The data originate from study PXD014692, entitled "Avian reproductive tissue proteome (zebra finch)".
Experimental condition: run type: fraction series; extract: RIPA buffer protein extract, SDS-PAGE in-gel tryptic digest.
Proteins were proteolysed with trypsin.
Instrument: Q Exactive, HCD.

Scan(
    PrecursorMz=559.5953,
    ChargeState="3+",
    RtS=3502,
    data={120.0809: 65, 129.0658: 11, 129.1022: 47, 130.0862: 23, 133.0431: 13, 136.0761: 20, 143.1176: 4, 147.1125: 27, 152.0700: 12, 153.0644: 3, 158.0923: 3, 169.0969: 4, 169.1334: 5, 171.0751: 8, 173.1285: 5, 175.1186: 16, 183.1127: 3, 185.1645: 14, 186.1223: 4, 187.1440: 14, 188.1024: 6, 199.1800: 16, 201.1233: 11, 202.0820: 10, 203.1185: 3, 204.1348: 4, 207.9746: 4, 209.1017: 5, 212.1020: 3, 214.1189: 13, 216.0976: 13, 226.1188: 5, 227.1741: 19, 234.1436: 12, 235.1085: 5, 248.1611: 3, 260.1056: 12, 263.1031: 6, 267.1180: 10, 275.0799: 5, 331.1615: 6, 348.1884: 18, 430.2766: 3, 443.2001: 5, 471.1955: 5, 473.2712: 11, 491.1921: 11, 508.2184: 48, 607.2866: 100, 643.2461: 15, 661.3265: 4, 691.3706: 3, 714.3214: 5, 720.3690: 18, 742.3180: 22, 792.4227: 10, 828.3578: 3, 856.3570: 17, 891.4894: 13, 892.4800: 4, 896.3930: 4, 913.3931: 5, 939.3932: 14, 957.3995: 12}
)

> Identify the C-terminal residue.
Lysine, i.e. K.

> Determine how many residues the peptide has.
15 residues in total.

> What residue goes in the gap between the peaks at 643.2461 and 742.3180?
The observed gap, 99.0719, agrees with the residue mass of valine (V), 99.0684.

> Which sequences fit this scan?
- FDAHGDVNTIVC(cam)NSK - confident

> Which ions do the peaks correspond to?
607.2866	y(5)
120.0809	Imm-F
508.2184	y(4)
129.1022	y(1)-18
147.1125	y(1)
130.0862	y(1)-17
742.3180	b(7)
720.3690	y(6)
348.1884	y(3)
856.3570	b(8)
643.2461	b(6)
939.3932	b(9)-18
133.0431	Imm-C(cam)
216.0976	internal NT
214.1189	internal VN
260.1056	internal VC(cam)
234.1436	y(2)
957.3995	b(9)
491.1921	y(4)-17
202.0820	internal NS
331.1615	y(3)-17
263.1031	b(2)
188.1024	internal NT-28
471.1955	b(4)
275.0799	internal C(cam)N
235.1085	a(2)
443.2001	a(4)
714.3214	a(7)
209.1017	internal AH
186.1223	internal VN-28
828.3578	a(8)

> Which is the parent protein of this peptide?
Galectin (LGALS1, A0A674HPJ3), residues 52 to 66.

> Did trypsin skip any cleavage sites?
Missed sites: 0.

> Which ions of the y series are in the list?
y1, y2, y3, y4, y5 and y6.